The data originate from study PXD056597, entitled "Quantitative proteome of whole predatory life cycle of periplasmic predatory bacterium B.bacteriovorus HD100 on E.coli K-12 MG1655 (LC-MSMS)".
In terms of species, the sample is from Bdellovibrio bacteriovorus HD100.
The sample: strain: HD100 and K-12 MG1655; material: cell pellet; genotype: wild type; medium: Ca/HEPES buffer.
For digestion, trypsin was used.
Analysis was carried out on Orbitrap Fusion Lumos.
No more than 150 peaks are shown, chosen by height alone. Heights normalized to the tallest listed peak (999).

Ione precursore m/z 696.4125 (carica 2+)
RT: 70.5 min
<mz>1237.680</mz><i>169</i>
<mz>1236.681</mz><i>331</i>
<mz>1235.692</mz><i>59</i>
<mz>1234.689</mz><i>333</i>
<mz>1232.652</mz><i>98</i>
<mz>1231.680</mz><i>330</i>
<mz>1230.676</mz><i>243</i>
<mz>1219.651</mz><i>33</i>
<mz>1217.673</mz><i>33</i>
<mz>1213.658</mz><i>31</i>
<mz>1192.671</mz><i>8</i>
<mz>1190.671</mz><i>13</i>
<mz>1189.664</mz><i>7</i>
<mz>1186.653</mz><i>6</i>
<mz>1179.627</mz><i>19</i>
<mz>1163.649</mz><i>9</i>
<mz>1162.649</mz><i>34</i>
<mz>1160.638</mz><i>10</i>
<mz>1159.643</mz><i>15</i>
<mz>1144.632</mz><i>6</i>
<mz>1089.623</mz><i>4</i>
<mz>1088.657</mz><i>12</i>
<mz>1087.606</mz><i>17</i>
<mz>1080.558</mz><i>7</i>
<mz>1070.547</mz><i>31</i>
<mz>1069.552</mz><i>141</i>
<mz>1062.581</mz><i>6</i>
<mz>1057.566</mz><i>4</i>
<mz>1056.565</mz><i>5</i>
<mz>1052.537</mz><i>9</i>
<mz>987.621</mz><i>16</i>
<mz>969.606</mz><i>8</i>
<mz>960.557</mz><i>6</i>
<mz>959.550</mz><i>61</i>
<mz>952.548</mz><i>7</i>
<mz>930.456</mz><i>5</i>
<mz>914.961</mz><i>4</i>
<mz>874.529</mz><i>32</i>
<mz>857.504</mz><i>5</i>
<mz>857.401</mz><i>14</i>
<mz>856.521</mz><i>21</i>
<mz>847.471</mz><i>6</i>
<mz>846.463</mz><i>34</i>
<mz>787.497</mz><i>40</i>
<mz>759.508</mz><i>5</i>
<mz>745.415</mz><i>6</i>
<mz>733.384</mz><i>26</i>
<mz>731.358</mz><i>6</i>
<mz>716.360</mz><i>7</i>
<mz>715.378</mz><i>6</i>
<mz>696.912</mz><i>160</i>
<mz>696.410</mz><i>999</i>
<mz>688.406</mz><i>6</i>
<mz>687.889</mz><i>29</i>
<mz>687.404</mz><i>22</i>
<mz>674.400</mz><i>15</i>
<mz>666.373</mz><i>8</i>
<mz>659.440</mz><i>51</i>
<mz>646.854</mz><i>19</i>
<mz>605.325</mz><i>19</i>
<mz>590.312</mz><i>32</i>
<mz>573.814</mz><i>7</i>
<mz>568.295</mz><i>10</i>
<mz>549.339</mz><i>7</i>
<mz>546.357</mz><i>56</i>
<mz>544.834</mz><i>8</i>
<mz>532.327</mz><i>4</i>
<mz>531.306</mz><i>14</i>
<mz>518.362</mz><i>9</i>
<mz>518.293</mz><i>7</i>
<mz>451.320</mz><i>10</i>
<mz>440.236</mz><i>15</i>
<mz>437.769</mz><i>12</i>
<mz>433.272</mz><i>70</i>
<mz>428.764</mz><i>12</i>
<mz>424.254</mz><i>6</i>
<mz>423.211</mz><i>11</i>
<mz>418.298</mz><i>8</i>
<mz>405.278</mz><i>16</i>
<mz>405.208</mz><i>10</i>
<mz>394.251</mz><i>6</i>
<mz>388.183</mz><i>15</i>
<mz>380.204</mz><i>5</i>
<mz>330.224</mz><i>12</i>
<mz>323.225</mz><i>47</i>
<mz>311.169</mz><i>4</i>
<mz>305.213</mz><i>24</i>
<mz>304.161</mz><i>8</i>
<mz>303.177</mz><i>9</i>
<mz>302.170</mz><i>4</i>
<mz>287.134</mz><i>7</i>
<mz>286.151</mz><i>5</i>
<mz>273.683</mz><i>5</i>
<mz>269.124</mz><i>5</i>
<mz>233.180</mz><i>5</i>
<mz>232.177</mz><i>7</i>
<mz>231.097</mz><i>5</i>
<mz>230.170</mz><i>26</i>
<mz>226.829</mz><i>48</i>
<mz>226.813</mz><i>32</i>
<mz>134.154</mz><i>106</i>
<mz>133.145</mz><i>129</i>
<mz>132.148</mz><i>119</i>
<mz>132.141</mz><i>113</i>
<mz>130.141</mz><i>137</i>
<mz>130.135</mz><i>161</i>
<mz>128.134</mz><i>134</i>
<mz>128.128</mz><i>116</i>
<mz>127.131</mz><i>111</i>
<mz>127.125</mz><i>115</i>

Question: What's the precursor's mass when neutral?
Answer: 1390.810 Da, calculated as (m/z − 1.00728) × 2.

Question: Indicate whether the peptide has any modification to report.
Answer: Yes. Mods: a TMTpro tag on the N-terminus.

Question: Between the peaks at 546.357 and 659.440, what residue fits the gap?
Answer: The spacing of 113.083 matches leucine or isoleucine (L/I), whose residue mass is 113.084.

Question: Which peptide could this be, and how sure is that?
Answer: [TMTpro]-QLLQSLTER
Certainty: secure, 99%
Could also be: none in contention

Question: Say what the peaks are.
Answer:
127.125 → reporter ion
127.131 → reporter ion
128.128 → reporter ion
128.134 → reporter ion
130.135 → reporter ion
130.141 → reporter ion
132.141 → reporter ion
132.148 → reporter ion
133.145 → reporter ion
134.154 → reporter ion
286.151 → y2-H2O
287.134 → y2-NH3
302.170 → int SLT
304.161 → y2
305.213 → whole tag
388.183 → y3-NH3
405.208 → y3
405.278 → a1
433.272 → b1
518.293 → y4
518.362 → a2
546.357 → b2
605.325 → y5
659.440 → b3
687.404 → parent-H2O^2
696.410 → parent^2
696.912 → parent^2 iso1
715.378 → y6-H2O
716.360 → y6-NH3
733.384 → y6
759.508 → a4
787.497 → b4
846.463 → y7
847.471 → y7 iso1
856.521 → b5-H2O
857.504 → b5-NH3
874.529 → b5
959.550 → y8
960.557 → y8 iso1
969.606 → b6-H2O
987.621 → b6
1088.657 → b7